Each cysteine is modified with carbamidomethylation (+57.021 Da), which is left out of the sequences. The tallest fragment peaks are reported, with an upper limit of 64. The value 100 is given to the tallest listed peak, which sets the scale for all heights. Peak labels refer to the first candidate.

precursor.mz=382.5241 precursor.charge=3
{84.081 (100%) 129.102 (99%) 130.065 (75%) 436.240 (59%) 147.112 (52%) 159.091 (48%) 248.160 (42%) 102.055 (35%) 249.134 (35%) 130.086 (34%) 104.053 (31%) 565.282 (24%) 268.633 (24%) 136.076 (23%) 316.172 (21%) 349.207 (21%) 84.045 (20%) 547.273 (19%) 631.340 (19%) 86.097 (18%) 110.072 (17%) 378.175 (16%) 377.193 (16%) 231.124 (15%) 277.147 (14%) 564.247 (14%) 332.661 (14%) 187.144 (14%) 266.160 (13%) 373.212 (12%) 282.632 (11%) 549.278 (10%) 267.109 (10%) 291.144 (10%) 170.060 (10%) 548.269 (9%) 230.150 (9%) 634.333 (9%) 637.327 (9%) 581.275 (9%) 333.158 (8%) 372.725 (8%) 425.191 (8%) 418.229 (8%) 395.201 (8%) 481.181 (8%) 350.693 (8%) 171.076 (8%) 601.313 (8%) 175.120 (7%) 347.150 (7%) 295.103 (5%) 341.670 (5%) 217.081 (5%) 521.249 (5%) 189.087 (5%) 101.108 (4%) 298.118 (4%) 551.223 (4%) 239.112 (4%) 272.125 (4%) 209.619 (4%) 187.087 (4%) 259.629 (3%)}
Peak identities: 147.112 y1, 248.160 y2, 349.207 y3, 436.240 y4, 565.282 y5, 266.160 b2, 395.201 b3, 581.275 b4, 291.144 b4++, 129.102 y1-H2O, 130.086 y1-NH3, 230.150 y2-H2O, 418.229 y4-H2O, 209.619 y4-H2O++, 547.273 y5-H2O, 249.134 b2-NH3, 377.193 b3-H2O, 378.175 b3-NH3, 564.247 b4-NH3, 282.632 b4-NH3++, 347.150 b5-NH3++, 101.108 a1, 171.076 int(ST-H2O), 189.087 int(ST), 217.081 int(ES), 239.112 int(HE-CO), 267.109 int(HE), 84.045 immonium E-H2O, 84.081 immonium K-NH3, 102.055 immonium E, 110.072 immonium H, 159.091 immonium W
Proposed peptide: KHEWESTTK
Certainty: confident
Molecular formula: C50H76N14O17 | Monoisotopic mass: 1144.5513 Da | Error: -0.7 ppm | Explained intensity: 65% | Backbone bonds with an ion: 7 of 8 | Measured neutral mass: 1144.550 Da | Stretches of unproven order: K1-H2

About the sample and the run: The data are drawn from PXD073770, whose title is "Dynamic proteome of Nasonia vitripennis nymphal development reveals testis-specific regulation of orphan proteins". The biological material was derived from Nasonia vitripennis. Proteolytic enzyme: trypsin. Instrument | Q Exactive HF.